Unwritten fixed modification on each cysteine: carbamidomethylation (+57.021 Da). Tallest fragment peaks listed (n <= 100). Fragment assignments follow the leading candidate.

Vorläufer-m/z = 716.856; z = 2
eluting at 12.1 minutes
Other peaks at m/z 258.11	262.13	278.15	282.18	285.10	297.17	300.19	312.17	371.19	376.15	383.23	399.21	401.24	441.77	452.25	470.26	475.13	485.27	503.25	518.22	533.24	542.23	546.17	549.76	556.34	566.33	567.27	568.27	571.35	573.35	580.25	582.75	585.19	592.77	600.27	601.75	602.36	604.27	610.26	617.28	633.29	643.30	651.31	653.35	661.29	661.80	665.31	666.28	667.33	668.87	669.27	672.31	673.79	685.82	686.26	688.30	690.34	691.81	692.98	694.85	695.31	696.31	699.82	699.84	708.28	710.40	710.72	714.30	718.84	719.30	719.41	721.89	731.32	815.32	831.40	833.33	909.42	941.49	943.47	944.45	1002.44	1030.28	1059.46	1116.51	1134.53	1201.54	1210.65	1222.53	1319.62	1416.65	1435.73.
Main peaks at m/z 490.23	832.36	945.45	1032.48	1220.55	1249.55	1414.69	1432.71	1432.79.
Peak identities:
| m/z | ion |
|---|---|
| 278.15 | y2 +MK |
| 490.23 | y4 +PD |
| 604.27 | y5 +N |
| 832.36 | y7 +NN |
| 945.45 | y8 +L |
| 1032.48 | y9 +S |
| 567.27 | y10^2 +T |
| 1220.55 | y11 +S |
| 1319.62 | y12 +V |
| 300.19 | b3 +LVS |
| 401.24 | b4 +T |
| 943.47 | b9 |
| 376.15 | y3-NH3 |
| 815.32 | y7-NH3 |
| 1116.51 | y10-NH3 |
| 651.31 | y12-H2O^2 |
| 282.18 | b3-H2O |
| 383.23 | b4-H2O |
| 470.26 | b5-H2O |
| 1432.71 | precursor |
Possible identities:
#1 LVSTSLNNNPDMK (confidence 99%)
Monoisotopic mass: 1431.7028 Da
Intensity explained: 43%
Cleavages seen: 9 of 12
Protein: RND efflux system, outer membrane lipoprotein, NodT family (Amuc_0105, B2ULQ6)
Precursor neutral mass: 1431.697 Da
Residues whose order the peaks leave open: P10-D11, M12-K13

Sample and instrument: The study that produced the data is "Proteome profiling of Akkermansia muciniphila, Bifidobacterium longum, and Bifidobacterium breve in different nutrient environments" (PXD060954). The sample analysed here came from Akkermansia muciniphila ATCC BAA-835. Experimental condition: strain: ATCC BAA-835; treatment: monoculture; medium: BHI base medium; material: cell pellet; time: 24 h. The proteins underwent trypsin digestion. What were the spectra measured on? timsTOF Pro.